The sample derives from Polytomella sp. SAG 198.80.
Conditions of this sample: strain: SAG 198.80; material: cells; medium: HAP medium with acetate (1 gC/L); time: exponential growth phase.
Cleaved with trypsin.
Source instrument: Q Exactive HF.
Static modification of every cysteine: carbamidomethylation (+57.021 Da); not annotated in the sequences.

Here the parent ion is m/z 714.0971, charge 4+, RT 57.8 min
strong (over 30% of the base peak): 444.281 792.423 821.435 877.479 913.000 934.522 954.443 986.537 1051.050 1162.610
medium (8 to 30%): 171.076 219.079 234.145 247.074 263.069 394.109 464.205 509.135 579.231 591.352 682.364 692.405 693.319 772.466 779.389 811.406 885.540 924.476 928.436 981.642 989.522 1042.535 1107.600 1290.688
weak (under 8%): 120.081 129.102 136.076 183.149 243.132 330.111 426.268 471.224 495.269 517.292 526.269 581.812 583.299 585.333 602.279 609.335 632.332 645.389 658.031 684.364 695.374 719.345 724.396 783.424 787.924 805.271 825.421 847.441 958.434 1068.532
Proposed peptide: DMM[Oxidation]DMLEFAGLHGVKPMIETFPLSK
Est. probability: 80%
Not ruled out: DM[Oxidation]MDMLEFAGLHGVKPMIETFPLSK 15%
Positional isomers that this scan does not fully resolve.
Protein: Enoyl reductase (ER) domain-containing protein (PPAR00522_LOCUS15430, A0A7S0VAU5); Position in protein: 375-399
Assignments for the first candidate:
m/z 1162.610: y10
m/z 986.537: y18^2+
m/z 1051.050: y19^2+
m/z 792.423: y14^2+
m/z 444.281: y4
m/z 821.435: y7
m/z 877.479: y16^2+
m/z 934.522: y8
m/z 913.000: y17^2+
m/z 1042.535: y19-NH3^2+
m/z 1107.600: y20^2+
m/z 394.109: b3
m/z 219.079: a2
m/z 1290.688: y11
m/z 591.352: y5
m/z 247.074: b2
m/z 509.135: b4
m/z 263.069: internal M[Oxidation]D
m/z 692.405: y6
m/z 234.145: y2
m/z 783.424: y14-H2O^2+
m/z 658.031: y18^3+
m/z 719.345: internal PMIETF
m/z 581.812: y10^2+
m/z 120.081: imm. F
m/z 330.111: b3-CH4SO
m/z 129.102: y1-H2O
m/z 471.224: internal PMIE
m/z 243.132: internal LE
m/z 585.333: y16^3+
m/z 426.268: y4-H2O